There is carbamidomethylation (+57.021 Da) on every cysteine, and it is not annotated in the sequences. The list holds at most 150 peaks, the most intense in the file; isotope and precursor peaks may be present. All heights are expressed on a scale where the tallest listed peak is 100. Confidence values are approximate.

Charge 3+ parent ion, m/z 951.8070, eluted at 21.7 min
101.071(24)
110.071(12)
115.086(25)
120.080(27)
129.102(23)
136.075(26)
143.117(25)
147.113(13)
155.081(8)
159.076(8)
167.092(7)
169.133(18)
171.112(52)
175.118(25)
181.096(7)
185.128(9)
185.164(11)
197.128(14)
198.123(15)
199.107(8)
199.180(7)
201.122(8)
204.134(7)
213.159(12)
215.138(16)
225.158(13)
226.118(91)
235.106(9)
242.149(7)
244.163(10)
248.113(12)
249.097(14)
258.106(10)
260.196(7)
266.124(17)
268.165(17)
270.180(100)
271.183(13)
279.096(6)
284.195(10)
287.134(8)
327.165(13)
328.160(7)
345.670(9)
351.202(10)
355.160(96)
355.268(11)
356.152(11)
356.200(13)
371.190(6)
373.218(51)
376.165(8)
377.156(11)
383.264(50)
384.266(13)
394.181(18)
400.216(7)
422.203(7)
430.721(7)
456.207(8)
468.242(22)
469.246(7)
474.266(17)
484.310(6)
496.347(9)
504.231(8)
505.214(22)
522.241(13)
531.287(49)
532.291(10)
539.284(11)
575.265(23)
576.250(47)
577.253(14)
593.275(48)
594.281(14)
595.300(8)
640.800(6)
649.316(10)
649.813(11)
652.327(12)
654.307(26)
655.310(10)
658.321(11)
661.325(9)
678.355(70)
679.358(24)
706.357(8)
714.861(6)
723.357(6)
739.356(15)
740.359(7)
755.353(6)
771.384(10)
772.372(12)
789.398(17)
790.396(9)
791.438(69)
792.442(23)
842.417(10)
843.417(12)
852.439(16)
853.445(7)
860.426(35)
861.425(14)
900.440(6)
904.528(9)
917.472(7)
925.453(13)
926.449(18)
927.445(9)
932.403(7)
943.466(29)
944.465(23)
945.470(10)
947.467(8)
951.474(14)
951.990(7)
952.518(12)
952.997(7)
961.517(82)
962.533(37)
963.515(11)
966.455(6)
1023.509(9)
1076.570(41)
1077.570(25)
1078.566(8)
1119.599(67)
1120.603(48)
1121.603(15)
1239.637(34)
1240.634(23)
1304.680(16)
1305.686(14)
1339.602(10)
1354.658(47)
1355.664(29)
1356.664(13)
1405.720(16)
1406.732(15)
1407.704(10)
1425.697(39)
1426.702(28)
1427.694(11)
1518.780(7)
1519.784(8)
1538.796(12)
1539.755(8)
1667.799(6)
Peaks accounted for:
175.118  y1 +R
373.218  y3 +PT
474.266  y4 +T
531.287  y5 +G
678.355  y6 +F
791.438  y7 +I
904.528  y8 +I
1076.570  y10 +DG
1239.637  y11 +Y
1354.658  y12 +D
1425.697  y13 +A
266.124  b2 +QH
394.181  b3 +Q
522.241  b4 +Q
593.275  b5 +A
345.670  b6 2+ +P
789.398  b7 +V
860.426  b8 +A
430.721  b8 2+
658.321  b12 2+
714.861  b13 2+ +L
661.325  y6-NH3
248.113  b2-H2O
249.097  b2-NH3
377.156  b3-NH3
504.231  b4-H2O
505.214  b4-NH3
575.265  b5-H2O
576.250  b5-NH3
771.384  b7-H2O
772.372  b7-NH3
842.417  b8-H2O
422.203  b8-NH3 2+
943.466  b9-H2O
649.316  b12-H2O 2+
649.813  b12-NH3 2+
101.071  a1
143.117  VA-CO internal
159.076  GT internal
169.133  PV-CO internal
171.112  VA internal
181.096  TP-H2O internal
185.128  LA internal
197.128  PV internal
198.123  PQ-CO internal
199.107  TP internal
226.118  PQ internal
258.106  QE internal
268.165  APV internal
279.096  DY internal
284.195  GII internal
327.165  TPQ internal
328.160  QQA internal
355.160  PQE internal
371.190  QEL internal
456.207  TPQE internal
468.242  PQEL internal
539.284  PQELA internal
654.307  PQELAD internal
110.071  immonium H
120.080  immonium F
136.075  immonium Y
469.246  PQEL internal 13C
532.291  y5 13C
577.253  b5-NH3 13C
594.281  b5 13C
655.310  PQELAD internal 13C
679.358  y6 13C
790.396  b7 13C
792.442  y7 13C
861.425  b8 13C
944.465  b9-H2O 13C
945.470  b9-H2O 13C2
1077.570  y10 13C
1078.566  y10 13C2
1240.634  y11 13C
1355.664  y12 13C
1356.664  y12 13C2
1426.702  y13 13C
1427.694  y13 13C2
Suggested sequence: QHQQAPVATPQELADYDGIIFGTPTR
Estimated confidence: confident, 99%
Mods: none; Cleavages seen: 19 of 25; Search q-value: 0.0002; Order not fixed by the main ion series: Q1-H2, T9-E12, D17-G18, P24-T25

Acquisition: Proteins were cut into peptides with trypsin. The mass spectrometer used was Q Exactive HF, with HCD as the fragmentation method.